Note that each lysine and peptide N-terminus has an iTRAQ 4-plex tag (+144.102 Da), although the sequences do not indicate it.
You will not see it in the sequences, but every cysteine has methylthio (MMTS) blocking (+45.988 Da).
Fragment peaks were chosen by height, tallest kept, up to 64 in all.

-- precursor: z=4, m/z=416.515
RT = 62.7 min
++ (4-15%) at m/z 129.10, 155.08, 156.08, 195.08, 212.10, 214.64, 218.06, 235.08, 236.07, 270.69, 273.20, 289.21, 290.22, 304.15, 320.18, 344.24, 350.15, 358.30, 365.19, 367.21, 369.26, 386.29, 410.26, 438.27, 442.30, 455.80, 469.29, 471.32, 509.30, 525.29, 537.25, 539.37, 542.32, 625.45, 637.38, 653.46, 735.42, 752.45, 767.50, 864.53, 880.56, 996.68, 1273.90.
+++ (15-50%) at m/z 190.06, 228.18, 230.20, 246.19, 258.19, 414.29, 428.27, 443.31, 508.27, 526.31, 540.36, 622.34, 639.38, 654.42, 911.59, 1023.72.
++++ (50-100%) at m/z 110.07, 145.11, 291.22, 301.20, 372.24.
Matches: {"LNPGIKLPNHK": 0.99}
Modifications: only the fixed ones | Formula: C68[13C]9H131N20[15N]3O17 | Calculated monoisotopic mass: 1662.0306 Da | Intensity explained: 60% | Backbone bonds with an ion: 9 of 10 | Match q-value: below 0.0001 | Protein: Phosphate-binding protein PstS (pstS, A0A2W1JZK2) | Residues: 157-167 | Organism: Acidithiobacillus ferrooxidans | Observed mass: 1662.031 Da | Order not shown by the fragments: I5-K6
Peak identities: y1 at 291.22, y2 at 428.27, y2(2+) at 214.64, y3 at 542.32, y4 at 639.38, y5 at 752.45, b1 at 258.19, b2 at 372.24, b3 at 469.29, b4 at 526.31, b6 at 911.59, y1-18 at 273.20, y3-17 at 525.29, y4-17 at 622.34, y5-17 at 735.42, a1 at 230.20, a2 at 344.24, internal-PG at 155.08, internal-NP at 212.10, internal-IK at 386.29, internal-GIK at 443.31, internal-PGIK at 540.36, immonium H at 110.07, cleaved tag at 145.11

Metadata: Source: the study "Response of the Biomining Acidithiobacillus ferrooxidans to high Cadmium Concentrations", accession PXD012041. Species sampled: Acidithiobacillus ferrooxidans ATCC 53993. Proteolytic enzyme: trypsin. For these measurements the instrument was TripleTOF 5600.